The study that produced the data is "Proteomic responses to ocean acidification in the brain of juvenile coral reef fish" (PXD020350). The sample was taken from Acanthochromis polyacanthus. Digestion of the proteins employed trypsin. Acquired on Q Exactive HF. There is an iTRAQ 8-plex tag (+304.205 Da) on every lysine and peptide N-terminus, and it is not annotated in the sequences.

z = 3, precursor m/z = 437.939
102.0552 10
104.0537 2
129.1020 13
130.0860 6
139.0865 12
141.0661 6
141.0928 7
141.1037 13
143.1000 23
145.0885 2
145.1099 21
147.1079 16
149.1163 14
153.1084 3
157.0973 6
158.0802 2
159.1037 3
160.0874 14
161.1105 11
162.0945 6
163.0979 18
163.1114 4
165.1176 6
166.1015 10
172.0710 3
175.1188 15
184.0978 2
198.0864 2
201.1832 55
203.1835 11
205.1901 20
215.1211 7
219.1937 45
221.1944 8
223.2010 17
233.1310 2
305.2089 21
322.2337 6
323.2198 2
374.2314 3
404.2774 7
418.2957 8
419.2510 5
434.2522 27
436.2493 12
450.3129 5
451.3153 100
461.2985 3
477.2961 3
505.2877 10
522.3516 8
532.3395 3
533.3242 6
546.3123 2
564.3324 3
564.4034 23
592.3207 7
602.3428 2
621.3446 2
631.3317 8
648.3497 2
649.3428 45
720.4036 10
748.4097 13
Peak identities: 451.3153 y1+, 564.4034 y2+, 434.2522 b1+, 505.2877 b2+, 592.3207 b3+, 649.3428 b4+, 748.4097 b5+, 631.3317 b4-H2O+, 477.2961 a2+, 621.3446 a4+, 102.0552 imm E, 305.2089 tag ion
Peptide: EASGVLK [firm, 99%]
Formula: C44[13C]14H102N14[15N]2O17
Intensity explained: 35%
Protein: U6 snRNA-associated Sm-like protein LSm7 (A0A3Q1GGM7)
Position in protein: 37-43
Organism: Acanthochromis polyacanthus
Neutral mass: 1310.795 Da
Order taken from the database: none